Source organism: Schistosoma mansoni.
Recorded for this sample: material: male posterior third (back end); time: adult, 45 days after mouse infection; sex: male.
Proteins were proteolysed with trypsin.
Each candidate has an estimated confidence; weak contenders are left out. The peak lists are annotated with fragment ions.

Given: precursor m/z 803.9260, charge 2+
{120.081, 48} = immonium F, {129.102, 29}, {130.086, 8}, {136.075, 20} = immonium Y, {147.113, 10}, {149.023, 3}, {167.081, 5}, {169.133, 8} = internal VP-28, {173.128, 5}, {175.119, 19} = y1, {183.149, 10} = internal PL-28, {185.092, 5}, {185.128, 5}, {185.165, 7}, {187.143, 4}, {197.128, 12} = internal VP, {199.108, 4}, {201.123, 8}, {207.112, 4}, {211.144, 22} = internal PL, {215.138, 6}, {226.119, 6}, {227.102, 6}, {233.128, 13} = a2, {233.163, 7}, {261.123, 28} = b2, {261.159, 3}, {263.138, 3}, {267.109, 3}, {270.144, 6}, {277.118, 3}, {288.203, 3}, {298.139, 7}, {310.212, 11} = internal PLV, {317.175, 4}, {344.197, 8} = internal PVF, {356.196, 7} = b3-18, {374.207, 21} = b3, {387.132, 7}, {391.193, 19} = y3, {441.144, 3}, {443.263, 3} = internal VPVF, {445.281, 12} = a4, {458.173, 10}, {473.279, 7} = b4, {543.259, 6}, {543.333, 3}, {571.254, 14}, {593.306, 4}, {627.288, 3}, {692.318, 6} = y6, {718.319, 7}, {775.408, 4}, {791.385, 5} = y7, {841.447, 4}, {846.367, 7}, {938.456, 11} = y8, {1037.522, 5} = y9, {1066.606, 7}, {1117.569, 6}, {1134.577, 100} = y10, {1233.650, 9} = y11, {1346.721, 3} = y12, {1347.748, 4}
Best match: YPLVPVFVSVDSER
Probability: 99%
Mods: none
Theoretical neutral mass: 1605.8403 Da
Error: -1.7 ppm
Matched intensity: 62%
Cleavages seen: 9 of 13